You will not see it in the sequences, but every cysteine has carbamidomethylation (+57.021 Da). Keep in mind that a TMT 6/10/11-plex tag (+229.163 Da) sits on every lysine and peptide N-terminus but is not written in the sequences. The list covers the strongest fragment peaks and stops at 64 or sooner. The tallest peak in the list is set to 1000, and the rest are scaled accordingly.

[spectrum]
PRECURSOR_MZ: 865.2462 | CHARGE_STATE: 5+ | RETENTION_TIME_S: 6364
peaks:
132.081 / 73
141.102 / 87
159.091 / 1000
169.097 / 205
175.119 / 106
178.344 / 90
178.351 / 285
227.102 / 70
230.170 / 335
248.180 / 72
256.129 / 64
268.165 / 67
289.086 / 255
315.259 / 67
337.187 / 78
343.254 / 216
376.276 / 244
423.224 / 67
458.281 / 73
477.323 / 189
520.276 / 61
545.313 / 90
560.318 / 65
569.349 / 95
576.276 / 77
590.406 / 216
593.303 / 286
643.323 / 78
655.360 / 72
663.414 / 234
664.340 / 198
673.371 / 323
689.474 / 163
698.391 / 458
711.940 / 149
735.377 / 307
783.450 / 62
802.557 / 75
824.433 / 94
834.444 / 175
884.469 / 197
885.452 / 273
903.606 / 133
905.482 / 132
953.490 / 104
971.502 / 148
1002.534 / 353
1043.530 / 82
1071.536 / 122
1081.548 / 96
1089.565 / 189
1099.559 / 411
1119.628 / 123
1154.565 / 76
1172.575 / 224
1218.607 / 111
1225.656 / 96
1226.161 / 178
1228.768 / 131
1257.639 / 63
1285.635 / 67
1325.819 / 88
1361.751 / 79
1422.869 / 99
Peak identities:
mz,ion
175.119,y1 +R
593.303,y5
664.340,y6 +A
735.377,y7 +A
834.444,y8 +V
905.482,y9 +A
1002.534,y10 +P
1089.565,y11 +S
1218.607,y12 +E
1225.656,y24++
343.254,b1 +L
569.349,b3 +PE
698.391,b4 +E
884.469,b5 +W
971.502,b6 +S
1099.559,b7 +Q
1285.635,b8 +W
576.276,y5-NH3
953.490,b6-H2O
1081.548,b7-H2O
315.259,a1
1257.639,a8
141.102,internal PA-CO
169.097,internal PA
227.102,internal PE
256.129,internal SPA
268.165,internal PAV
337.187,internal PPAA
159.091,imm(W)
230.170,intact tag
1226.161,y24++ isotope
Sequences that fit:
1. LPEEWSQWLGGSSWPGYVRPLPPAAIESPAVAAPAYSR (90%)
Monoisotopic mass: 4321.2163 Da | Precursor error: -5.0 ppm | Backbone bonds with an ion: 17 of 37 | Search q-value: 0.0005 | From protein: Heat shock protein beta-1 (HSPB1, P04792) | Position in protein: 38-75 | Precursor neutral mass: 4321.195 Da

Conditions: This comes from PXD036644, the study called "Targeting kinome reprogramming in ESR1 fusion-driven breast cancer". Organisms in this study: Homo sapiens and Mus musculus. The study profiles proteome, phosphoproteome and enriched kinome of estrogen receptor-positive breast cancer patient-derived xenograft tumors, including ESR1 fusion-driven models, to find kinase reprogramming that could be targeted. Tumors were compared in multiplexed TMT experiments with deep fractionation and by targeted kinobead assays. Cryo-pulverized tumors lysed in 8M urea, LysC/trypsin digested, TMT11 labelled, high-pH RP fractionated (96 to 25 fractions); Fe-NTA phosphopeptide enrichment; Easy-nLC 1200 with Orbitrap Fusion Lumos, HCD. Recorded for this sample: material: patient-derived xenograft tumor; clinical group: ER-positive breast cancer; fraction: 04. Proteolytic enzyme: trypsin. The experiment used HCD for fragmentation.